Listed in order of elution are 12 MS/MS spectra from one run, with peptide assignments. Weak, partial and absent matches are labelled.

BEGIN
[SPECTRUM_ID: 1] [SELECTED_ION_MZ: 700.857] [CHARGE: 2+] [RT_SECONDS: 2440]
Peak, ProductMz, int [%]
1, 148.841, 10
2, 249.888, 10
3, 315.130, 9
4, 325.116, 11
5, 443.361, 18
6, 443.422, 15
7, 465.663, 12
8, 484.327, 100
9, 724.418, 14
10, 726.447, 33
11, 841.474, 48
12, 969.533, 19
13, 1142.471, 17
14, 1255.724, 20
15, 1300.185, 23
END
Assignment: EGSSAQDLEPIVR 90%
What each peak is:
int AQD	315.130
y4	484.327
y6	726.447
y7	841.474
y8	969.533

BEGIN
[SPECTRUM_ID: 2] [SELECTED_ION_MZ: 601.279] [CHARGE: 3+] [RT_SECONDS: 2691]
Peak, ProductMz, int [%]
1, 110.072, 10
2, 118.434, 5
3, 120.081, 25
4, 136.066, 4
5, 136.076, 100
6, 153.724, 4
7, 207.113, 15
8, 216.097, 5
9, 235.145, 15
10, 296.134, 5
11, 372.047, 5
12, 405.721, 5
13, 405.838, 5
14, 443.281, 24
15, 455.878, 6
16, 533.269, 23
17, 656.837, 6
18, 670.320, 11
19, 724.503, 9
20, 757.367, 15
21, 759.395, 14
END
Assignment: VYSFNTDFASHAEASR 60%
What each peak is:
immonium H	110.072
immonium F	120.081
immonium Y	136.076
int NT	216.097
a2	235.145
int ASH	296.134
y5	533.269
y6	670.320
y7	757.367

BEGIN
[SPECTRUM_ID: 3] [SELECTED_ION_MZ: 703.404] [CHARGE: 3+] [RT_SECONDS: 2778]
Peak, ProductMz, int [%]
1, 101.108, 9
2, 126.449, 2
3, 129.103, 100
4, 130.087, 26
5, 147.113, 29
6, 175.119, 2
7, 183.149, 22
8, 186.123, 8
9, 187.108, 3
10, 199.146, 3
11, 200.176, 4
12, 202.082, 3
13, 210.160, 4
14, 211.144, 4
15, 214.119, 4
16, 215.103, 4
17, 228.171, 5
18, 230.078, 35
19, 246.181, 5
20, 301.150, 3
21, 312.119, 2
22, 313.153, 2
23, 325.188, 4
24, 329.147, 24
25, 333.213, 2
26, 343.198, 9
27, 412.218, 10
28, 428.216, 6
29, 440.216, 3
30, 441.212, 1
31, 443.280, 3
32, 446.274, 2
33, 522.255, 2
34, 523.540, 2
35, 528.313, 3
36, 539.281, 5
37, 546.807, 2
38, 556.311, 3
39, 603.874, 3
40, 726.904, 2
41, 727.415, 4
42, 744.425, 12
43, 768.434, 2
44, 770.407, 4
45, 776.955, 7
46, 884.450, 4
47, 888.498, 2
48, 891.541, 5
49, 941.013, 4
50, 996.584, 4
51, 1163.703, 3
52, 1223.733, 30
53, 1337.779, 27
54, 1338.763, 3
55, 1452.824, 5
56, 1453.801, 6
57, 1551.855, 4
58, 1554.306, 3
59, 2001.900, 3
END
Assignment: KVDNVVDNPILRPSLNSVK selected as M+1 90%
What each peak is:
a1	101.108
y1-H2O	129.103
y1-NH3	130.087
y1	147.113
int NV-CO	186.123
int SV	187.108
int VV	199.146
a2	200.176
int NS	202.082
b2-H2O	210.160
b2-NH3	211.144
int NV	214.119
int VD	215.103
b2	228.171
int DN	230.078
y2	246.181
int NSV	301.150
b3-H2O	325.188
int VDN	329.147
y3	333.213
b3	343.198
int PSLN	412.218
int VDNV	428.216
b4-NH3	440.216
a5	528.313
b5-NH3	539.281
b5	556.311
y11-NH3^2	603.874
y13^2	726.904
y7	744.425
b7	770.407
b8	884.450
y9-NH3	996.584
y11	1223.733
y12	1337.779
y13	1452.824

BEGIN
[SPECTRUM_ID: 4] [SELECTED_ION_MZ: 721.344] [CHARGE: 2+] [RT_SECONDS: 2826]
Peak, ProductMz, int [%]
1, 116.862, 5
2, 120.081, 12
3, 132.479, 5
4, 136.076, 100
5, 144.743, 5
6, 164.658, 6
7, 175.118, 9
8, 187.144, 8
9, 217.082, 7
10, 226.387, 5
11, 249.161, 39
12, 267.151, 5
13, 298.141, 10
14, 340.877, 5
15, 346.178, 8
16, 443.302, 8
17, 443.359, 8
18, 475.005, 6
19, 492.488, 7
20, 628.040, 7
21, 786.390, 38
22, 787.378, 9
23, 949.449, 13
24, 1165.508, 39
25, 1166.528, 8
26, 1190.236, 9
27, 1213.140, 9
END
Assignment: YISEYPAEWQR 90%
What each peak is:
immonium Y	136.076
y1	175.118
int SE	217.082
a2	249.161
int PAE	298.141
b3-H2O	346.178
y6	786.390
y7	949.449
y9	1165.508

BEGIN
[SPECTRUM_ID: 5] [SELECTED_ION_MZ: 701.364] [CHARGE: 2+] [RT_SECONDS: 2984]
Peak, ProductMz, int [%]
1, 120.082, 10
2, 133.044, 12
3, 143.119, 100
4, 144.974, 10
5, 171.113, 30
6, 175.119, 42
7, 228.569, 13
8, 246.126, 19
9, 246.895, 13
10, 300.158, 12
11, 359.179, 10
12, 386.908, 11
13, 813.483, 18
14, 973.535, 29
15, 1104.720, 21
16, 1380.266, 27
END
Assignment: AVEEC(cam)IANNILR 90%
What each peak is:
immonium C(cam)	133.044
a2	143.119
b2	171.113
y1	175.119
b3	300.158
y7	813.483
y8	973.535

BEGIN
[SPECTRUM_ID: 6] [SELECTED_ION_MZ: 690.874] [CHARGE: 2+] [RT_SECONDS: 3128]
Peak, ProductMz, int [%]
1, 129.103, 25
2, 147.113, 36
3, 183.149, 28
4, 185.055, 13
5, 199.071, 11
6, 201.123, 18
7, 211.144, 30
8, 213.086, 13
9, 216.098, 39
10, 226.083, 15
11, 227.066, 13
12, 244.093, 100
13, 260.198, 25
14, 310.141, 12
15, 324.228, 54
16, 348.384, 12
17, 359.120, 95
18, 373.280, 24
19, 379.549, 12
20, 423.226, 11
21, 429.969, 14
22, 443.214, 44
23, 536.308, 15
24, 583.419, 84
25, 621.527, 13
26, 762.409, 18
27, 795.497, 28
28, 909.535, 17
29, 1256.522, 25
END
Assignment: NEDINPDPILLK 99%
What each peak is:
y1-H2O	129.103
y1	147.113
int PI-CO	183.149
int PI	211.144
int PD	213.086
a2	216.098
b2-H2O	226.083
b2-NH3	227.066
b2	244.093
y2	260.198
int PDP	310.141
int PIL	324.228
b3	359.120
y3	373.280
int PDPI	423.226
int PDPIL	536.308
y5	583.419
y7	795.497
y8	909.535

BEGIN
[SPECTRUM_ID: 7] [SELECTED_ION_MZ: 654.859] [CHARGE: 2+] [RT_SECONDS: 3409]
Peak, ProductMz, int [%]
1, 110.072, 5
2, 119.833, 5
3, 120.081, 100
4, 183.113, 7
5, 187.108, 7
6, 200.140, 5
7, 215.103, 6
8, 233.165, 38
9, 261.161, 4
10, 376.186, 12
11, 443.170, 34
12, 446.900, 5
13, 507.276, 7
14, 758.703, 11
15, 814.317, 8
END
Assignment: FIDVIDVATTSK 90%
What each peak is:
immonium F	120.081
int DV-CO	187.108
int DV	215.103
a2	233.165
b2	261.161
b3	376.186
y5	507.276

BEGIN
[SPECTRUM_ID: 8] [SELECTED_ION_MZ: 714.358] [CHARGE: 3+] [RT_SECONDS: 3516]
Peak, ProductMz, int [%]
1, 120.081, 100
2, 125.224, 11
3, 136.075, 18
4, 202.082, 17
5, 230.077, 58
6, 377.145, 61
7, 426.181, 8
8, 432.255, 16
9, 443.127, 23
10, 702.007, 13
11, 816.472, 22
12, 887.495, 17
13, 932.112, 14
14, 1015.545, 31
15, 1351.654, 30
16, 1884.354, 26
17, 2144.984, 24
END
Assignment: NDFISTIGYDGAAAVVDKER 90%
What each peak is:
immonium F	120.081
immonium Y	136.075
a2	202.082
b2	230.077
b3	377.145
y3	432.255
y8	887.495
y10	1015.545

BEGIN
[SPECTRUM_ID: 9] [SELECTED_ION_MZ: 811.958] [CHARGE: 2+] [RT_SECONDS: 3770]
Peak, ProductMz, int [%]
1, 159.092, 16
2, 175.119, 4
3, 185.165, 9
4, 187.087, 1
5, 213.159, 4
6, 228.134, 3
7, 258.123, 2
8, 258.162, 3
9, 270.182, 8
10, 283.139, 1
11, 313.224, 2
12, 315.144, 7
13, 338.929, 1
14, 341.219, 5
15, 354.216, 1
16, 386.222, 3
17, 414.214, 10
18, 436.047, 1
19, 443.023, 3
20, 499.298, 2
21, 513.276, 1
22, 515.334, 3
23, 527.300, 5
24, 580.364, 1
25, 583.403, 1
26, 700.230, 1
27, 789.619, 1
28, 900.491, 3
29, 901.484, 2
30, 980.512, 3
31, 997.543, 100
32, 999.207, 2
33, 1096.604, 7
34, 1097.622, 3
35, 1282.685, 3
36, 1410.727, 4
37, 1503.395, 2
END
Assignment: IVGAWVPGQAENLLR 99%
What each peak is:
immonium W	159.092
y1	175.119
a2	185.165
b2	213.159
int NL	228.134
int AW	258.123
b3	270.182
int PGQ	283.139
a4	313.224
int GAW	315.144
b4	341.219
int VGAW	414.214
y4	515.334
b5	527.300
y8	900.491
y9-NH3	980.512
y9	997.543
y10	1096.604
y11	1282.685
y13	1410.727

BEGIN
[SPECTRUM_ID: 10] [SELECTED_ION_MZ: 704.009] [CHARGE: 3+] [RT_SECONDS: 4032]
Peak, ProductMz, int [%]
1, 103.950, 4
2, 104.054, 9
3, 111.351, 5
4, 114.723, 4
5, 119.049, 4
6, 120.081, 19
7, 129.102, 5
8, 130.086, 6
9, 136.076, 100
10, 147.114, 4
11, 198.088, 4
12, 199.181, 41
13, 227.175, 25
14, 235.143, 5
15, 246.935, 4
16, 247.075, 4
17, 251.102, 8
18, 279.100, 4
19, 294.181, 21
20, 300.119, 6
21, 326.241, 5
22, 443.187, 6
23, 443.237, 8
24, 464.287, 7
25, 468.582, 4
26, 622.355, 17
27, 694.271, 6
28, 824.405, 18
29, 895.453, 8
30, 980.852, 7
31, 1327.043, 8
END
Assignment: IIVYDTTMDYASDSAGLFK 90%
What each peak is:
immonium M	104.054
immonium F	120.081
y1-H2O	129.102
y1-NH3	130.086
immonium Y	136.076
y1	147.114
a2	199.181
b2	227.175
int MD	247.075
int YD-CO	251.102
int YD	279.100
y2	294.181
b3	326.241
y4	464.287
y6	622.355
y9	895.453

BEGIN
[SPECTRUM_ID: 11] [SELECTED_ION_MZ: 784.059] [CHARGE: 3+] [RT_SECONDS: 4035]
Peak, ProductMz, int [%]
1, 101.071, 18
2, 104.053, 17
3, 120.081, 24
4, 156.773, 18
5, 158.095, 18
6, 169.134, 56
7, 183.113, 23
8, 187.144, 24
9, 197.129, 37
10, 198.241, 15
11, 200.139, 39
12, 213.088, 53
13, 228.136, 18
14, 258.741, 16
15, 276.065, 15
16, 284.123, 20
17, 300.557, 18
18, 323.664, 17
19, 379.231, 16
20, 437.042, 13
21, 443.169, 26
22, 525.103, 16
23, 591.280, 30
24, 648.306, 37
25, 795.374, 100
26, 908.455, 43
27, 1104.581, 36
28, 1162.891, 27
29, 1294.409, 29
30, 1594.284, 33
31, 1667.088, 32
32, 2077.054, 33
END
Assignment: QVISEFMQPDAPVIFGSSAGNR 90%
What each peak is:
a1	101.071
immonium M	104.053
immonium F	120.081
y1-NH3	158.095
int PV-CO	169.134
int PV	197.129
a2	200.139
int PD	213.088
b2	228.136
int PDA	284.123
y6	591.280
y7	648.306
y8	795.374
y9	908.455
y11	1104.581

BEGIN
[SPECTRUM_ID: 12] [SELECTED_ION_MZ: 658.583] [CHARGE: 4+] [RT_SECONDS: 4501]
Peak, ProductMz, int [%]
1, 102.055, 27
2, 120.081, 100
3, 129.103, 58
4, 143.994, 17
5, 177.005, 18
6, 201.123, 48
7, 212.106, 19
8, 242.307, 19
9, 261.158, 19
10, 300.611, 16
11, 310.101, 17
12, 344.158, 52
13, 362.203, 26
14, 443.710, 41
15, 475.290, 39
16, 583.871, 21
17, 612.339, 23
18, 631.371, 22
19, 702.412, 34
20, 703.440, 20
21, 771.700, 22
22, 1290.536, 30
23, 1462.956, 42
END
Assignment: DLGIHSEMFSDGVVELAEAGVITNK 60%
What each peak is:
immonium E	102.055
immonium F	120.081
y1-H2O	129.103
a2	201.123
y2	261.158
y3	362.203
y4	475.290
y6	631.371
y7	702.412

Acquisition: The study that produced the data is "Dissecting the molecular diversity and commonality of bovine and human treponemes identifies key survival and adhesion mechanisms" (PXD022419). Conditions of this sample: material: cell pellet. Protein digestion was performed with trypsin. Data acquired on Q Exactive.